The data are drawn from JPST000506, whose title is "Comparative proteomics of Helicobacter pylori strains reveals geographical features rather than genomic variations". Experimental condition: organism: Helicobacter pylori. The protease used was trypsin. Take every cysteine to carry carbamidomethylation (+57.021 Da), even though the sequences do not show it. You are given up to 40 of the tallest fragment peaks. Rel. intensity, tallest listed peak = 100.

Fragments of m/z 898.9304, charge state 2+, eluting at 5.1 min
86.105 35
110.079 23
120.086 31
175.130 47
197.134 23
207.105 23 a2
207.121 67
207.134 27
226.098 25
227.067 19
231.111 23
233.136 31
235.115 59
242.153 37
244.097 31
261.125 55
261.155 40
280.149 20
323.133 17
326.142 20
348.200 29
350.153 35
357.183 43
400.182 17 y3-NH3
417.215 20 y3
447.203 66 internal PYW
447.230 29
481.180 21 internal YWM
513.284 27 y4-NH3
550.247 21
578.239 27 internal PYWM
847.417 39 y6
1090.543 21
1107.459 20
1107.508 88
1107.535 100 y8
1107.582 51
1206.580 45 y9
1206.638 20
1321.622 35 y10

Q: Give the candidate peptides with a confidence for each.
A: SFLQDVPYWMLQNR, very strong, 99%